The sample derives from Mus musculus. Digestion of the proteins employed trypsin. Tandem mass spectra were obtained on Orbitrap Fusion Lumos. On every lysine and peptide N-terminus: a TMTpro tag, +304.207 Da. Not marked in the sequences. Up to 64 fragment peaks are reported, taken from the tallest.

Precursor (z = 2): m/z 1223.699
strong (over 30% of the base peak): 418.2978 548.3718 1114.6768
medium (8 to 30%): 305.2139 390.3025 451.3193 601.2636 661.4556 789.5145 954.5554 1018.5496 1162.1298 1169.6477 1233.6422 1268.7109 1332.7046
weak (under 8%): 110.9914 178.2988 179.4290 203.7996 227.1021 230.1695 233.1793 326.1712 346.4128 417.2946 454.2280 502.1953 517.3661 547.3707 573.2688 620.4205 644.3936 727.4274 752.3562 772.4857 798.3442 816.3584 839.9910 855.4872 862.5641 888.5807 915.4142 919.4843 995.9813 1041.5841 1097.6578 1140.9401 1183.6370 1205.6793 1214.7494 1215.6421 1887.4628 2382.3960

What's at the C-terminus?
Lysine, i.e. K.

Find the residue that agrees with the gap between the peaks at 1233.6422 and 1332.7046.
Gap: 99.0624 | Match: valine (V) | Residue mass: 99.0684

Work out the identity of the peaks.
451.3193 y1 +K
548.3718 y2 +P
661.4556 y3 +L
789.5145 y4 +Q
888.5807 y5 +V
1114.6768 y7 +PE
418.2978 b1 +L
644.3936 b3 +PE
919.4843 b5 +M[+15.9949]Q
1018.5496 b6 +V
1233.6422 b8 +SQ
1332.7046 b9 +V
772.4857 y4-NH3
1097.6578 y7-NH3
727.4274 b4-CH4SO
855.4872 b5-CH4SO
954.5554 b6-CH4SO
1041.5841 b7-CH4SO
1169.6477 b8-CH4SO
1215.6421 b8-H2O
1268.7109 b9-CH4SO
390.3025 a1
227.1021 internal PE
326.1712 internal VPE
454.2280 internal QVPE
502.1953 internal PEM[+15.9949]Q
601.2636 internal PEM[+15.9949]QV
305.2139 intact tag

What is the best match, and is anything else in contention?
LPEM[+15.9949]QVSQVPEVQLPK (confidence 99%)